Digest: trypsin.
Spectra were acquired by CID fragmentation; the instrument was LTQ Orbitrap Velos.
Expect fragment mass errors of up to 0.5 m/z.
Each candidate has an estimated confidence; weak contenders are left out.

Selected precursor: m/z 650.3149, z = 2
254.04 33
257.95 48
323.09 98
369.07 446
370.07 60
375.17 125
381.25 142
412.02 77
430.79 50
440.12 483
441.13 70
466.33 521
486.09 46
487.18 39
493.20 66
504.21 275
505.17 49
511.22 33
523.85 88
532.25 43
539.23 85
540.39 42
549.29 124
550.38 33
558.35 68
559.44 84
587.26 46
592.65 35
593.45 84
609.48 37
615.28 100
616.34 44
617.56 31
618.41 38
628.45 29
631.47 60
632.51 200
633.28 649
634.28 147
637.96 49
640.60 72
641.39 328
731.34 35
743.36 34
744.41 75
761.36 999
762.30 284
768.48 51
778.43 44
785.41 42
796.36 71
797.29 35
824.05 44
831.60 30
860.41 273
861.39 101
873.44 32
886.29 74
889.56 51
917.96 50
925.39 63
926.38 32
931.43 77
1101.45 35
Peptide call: (-17.03)-QAADAVKEEAER
Confidence: 0.99
Monoisotopic mass: 1298.6103 Da
Mass error: +3.8 ppm
Matched intensity: 77%
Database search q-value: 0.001
Order not shown by the fragments: Q1-A2, A10-R12
Ions assigned:
m/z 254.04: b3+
m/z 369.07: b4+
m/z 370.07: b4+ M+1
m/z 375.17: y3+
m/z 381.25: y6++
m/z 430.79: y7++
m/z 440.12: b5+
m/z 441.13: b5+ M+1
m/z 466.33: y8++
m/z 504.21: y4+
m/z 505.17: y4+ M+1
m/z 511.22: a6+
m/z 523.85: y9++
m/z 539.23: b6+
m/z 559.44: y10++
m/z 615.28: y5-H2O+
m/z 616.34: y5-H2O+ M+1
m/z 633.28: y5+
m/z 634.28: y5+ M+1
m/z 641.39: p-H2O++
m/z 743.36: y6-H2O+
m/z 744.41: y6-NH3+
m/z 761.36: y6+
m/z 762.30: y6+ M+1
m/z 778.43: b8-H2O+
m/z 796.36: b8+
m/z 797.29: b8+ M+1
m/z 860.41: y7+
m/z 861.39: y7+ M+1
m/z 925.39: b9+
m/z 926.38: b9+ M+1
m/z 931.43: y8+